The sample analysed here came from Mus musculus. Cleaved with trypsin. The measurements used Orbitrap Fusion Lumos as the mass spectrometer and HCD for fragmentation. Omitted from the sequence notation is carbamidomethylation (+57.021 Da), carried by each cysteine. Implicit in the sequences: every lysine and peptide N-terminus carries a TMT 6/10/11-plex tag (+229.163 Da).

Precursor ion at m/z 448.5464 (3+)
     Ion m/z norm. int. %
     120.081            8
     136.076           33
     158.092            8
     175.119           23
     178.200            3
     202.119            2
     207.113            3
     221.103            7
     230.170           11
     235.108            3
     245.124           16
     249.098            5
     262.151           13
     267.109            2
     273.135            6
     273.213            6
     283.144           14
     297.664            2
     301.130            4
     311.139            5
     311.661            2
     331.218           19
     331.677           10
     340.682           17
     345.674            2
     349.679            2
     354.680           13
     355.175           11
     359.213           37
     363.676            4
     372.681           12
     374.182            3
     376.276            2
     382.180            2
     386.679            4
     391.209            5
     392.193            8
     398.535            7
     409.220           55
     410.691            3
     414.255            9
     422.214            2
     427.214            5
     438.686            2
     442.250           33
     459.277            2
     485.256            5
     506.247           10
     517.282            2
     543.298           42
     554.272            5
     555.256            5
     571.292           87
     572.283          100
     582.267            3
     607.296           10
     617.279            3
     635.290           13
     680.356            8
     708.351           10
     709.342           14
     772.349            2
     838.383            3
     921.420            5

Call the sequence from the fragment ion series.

Precursor m/z = 448.5464, charge = 3+, neutral mass = 1342.617 Da.

From the C-terminus, the y series, with water plus one proton (19.018) as its origin:
y1 175.119: +156.101 = R
y2 262.151: +87.032 = S
y3 409.220: +147.069 = F
y4 572.283: +163.063 = Y
y5 709.342: +137.059 = H
y6 838.383: +129.041 = E
How far from the last y ion to MH+? 505.24 = perhaps E + M(+15.99), after taking off the terminal +229.16 (order unknown)

From the N-terminus, the b series, with one proton (1.007) as its origin:
b1 359.213: +358.206 = E with the terminal +229.16
b2 506.247: +147.034 = M(+15.99)
b3 635.290: +129.043 = E
b4 772.349: +137.059 = H

We match the spectrum to EM[Oxidation]EHYFSR, calculated mass 1342.618 Da.

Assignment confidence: very high
Annotation: 175.119 [y1 +R], 262.151 [y2 +S], 409.220 [y3 +F], 572.283 [y4 +Y], 709.342 [y5 +H], 355.175 [y5^2], 838.383 [y6 +E], 359.213 [b1 +E], 506.247 [b2 +M[Oxidation]], 635.290 [b3 +E], 772.349 [b4 +H], 386.679 [b4^2], 158.092 [y1-NH3], 245.124 [y2-NH3], 391.209 [y3-H2O], 392.193 [y3-NH3], 554.272 [y4-H2O], 555.256 [y4-NH3], 410.691 [y6-H2O^2], 921.420 [y7-CH4SO], 442.250 [b2-CH4SO], 571.292 [b3-CH4SO], 617.279 [b3-H2O], 708.351 [b4-CH4SO], 331.218 [a1], 607.296 [a3], 427.214 [parent-CH4SO^3], 207.113 [int(FS-CO)], 235.108 [int(FS)], 249.098 [int(EH-H2O)], 267.109 [int(EH)], 273.135 [int(HY-CO)], 283.144 [int(YF-CO)], 301.130 [int(HY)], 311.139 [int(YF)], 120.081 [imm F], 136.076 [imm Y], 230.170 [intact tag]